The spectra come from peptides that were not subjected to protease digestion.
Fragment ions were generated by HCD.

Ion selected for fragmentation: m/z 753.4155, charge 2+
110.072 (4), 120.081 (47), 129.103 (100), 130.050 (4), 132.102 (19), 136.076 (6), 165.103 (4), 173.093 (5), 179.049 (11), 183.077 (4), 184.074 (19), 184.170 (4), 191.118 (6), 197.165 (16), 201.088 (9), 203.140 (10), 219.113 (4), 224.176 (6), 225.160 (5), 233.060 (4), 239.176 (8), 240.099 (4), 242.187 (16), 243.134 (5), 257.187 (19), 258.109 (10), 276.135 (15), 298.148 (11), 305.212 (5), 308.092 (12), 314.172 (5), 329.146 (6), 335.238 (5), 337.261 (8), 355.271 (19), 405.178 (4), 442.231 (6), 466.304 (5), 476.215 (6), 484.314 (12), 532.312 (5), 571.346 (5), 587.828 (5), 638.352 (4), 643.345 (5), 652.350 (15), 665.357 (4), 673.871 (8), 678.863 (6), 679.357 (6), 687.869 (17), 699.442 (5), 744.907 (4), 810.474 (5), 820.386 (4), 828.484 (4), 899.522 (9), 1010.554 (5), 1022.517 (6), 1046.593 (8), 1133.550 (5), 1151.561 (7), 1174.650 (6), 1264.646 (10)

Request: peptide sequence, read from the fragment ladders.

Since the precursor at m/z 753.4155 has charge 2+, its neutral mass is 1504.816 Da.

Stepping through the y ions from the C-terminus, beginning from water plus a proton (19.018):
y1 132.102: +113.084 = L/I
y2 203.140: +71.038 = A
y(n) 1022.517: +819.377 = a stretch of undetermined residues
y(n) 1151.561: +129.044 = E
y(n) 1264.646: +113.085 = L/I
From the final y ion to the whole peptide (MH+): 241.18 = a gap (could be K + L/I, in either order)

b series read N-terminus first; origin at a proton (1.007):
b2 242.187: +241.180 = a gap (could be K + L/I, in either order)
b3 355.271: +113.084 = L/I
b4 484.314: +129.043 = E
b5 571.346: +87.032 = S
b6 699.442: +128.096 = K
b7 828.484: +129.042 = E
b8 899.522: +71.038 = A
b9 1046.593: +147.071 = F
b10 1174.650: +128.057 = Q
From the last b ion to the whole peptide (MH+, less water): 313.16 = a stretch of undetermined residues

Across the two ladders, b 1174.650 to the complement of y 203.140: 129.04 = E

So far the sequence reads <gap 241.180>LESKEAFQEAL, with masses in place of the unread parts. L stands for leucine or isoleucine, which have the same mass.

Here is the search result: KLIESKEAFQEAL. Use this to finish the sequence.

KL accounts for the 241.180 gap (calc. 241.179).
Peptide mass: 1504.814 Da (calculated).

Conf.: 99%
Marked peaks: 132.102 [y1]; 203.140 [y2]; 1022.517 [y9]; 1151.561 [y10]; 1264.646 [y11]; 242.187 [b2]; 355.271 [b3]; 484.314 [b4]; 571.346 [b5]; 699.442 [b6]; 828.484 [b7]; 899.522 [b8]; 1046.593 [b9]; 1174.650 [b10]; 587.828 [b10 2+]; 652.350 [b11 2+]; 687.869 [b12 2+]; 314.172 [y3-H2O]; 442.231 [y4-H2O]; 1133.550 [y10-H2O]; 224.176 [b2-H2O]; 225.160 [b2-NH3]; 337.261 [b3-H2O]; 466.304 [b4-H2O]; 810.474 [b7-H2O]; 643.345 [b11-H2O 2+]; 678.863 [b12-H2O 2+]; 679.357 [b12-NH3 2+]; 744.907 [p-NH3 2+]; 173.093 [internal EA-CO]; 183.077 [internal EA-H2O]; 191.118 [internal AF-CO]; 201.088 [internal EA]; 219.113 [internal AF]; 240.099 [internal QE-H2O]; 243.134 [internal IE]; 258.109 [internal QE]; 276.135 [internal FQ]; 329.146 [internal QEA]; 405.178 [internal FQE]; 476.215 [internal EAFQ]; 120.081 [immonium F]